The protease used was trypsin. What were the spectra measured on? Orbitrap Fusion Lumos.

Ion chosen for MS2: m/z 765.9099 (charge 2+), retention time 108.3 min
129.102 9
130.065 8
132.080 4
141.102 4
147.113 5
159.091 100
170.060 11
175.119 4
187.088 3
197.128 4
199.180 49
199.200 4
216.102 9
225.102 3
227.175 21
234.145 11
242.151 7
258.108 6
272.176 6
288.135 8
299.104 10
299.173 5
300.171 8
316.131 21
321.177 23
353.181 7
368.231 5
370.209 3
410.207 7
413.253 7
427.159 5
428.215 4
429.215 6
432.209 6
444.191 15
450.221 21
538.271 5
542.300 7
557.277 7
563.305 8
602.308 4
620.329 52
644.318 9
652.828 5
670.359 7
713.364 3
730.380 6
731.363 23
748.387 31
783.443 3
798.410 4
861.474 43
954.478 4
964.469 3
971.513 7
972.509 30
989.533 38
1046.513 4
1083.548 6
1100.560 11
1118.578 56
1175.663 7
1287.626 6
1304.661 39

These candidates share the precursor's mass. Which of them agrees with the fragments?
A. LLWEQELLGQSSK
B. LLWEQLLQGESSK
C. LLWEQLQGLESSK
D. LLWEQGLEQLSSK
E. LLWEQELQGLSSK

C; LLWEQLQGLESSK.

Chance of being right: 99%
Fragment assignments:
ion	m/z
Imm-W	159.09
y10+	1118.58
y6+	620.33
a2+	199.18
y8+	861.47
y11+	1304.66
y9+	989.53
y7+	748.39
y9-NH3+	972.51
y7-NH3+	731.36
y3+	321.18
WE internal	316.13
y4+	450.22
b2+	227.18
WEQ internal	444.19
y2+	234.15
y10-H2O+	1100.56
y1-H2O+	129.10
y11-NH3++	644.32
WE-CO internal	288.14
LW internal	300.17
y5+	563.31
b5+	670.36
QL internal	242.15
y9-H2O+	971.51
b4+	542.30
b3+	413.25
LWEQ internal	557.28
LWE internal	429.22
y7-H2O+	730.38
LW-CO internal	272.18
y4-H2O+	432.21
EQ internal	258.11
y11-NH3+	1287.63
y1+	147.11
LQG internal	299.17
y11++	652.83
QGLE internal	428.22
y6-H2O+	602.31
b6+	783.44
QLQ internal	370.21